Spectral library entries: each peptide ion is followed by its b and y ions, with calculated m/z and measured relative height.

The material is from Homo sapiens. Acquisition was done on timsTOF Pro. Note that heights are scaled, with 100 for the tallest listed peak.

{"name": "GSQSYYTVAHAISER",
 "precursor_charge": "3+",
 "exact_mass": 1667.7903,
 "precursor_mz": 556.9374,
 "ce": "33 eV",
 "MZ": [504.278,547.749,575.315,712.374,783.411,882.479],
 "RelativeIntensity": [100,8,74,92,71,86],
 "annotation": ["y4","b10++","y5","y6","y7","y8"]}

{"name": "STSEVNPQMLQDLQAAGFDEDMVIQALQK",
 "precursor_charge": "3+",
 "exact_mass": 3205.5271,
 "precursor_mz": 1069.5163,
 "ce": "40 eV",
 "MZ": [275.171,388.255,405.162,459.293,504.230,587.351,618.273,700.435,782.887,799.504,974.425,1045.571,1060.520,1215.567,1289.641,1295.138,1493.730,1564.768],
 "RelativeIntensity": [89,66,77,100,88,72,75,45,9,93,22,44,51,68,26,54,47,48],
 "annotation": ["y2","y3","b4","y4","b5","y5","b6","y6","y14++","y7","b9","y9","y19++","b11","y11","y23++","y13","y14"]}

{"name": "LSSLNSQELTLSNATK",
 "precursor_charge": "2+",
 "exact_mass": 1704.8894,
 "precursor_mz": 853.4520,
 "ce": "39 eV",
 "MZ": [248.160,319.198,401.239,433.241,520.273,633.357,730.373,734.404,847.488,859.416,972.500,976.531,1104.589,1191.622,1305.664],
 "RelativeIntensity": [78,68,69,100,56,42,35,52,55,42,42,50,75,62,10],
 "annotation": ["y2","y3","b4","y4","y5","y6","b7","y7","y8","b8","b9","y9","y10","y11","y12"]}

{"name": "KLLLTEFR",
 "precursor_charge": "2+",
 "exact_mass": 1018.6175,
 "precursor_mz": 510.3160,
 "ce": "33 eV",
 "MZ": [322.187,355.270,552.278,665.362,778.446,891.530],
 "RelativeIntensity": [46,40,51,75,100,45],
 "annotation": ["y2","b3","y4","y5","y6","y7"]}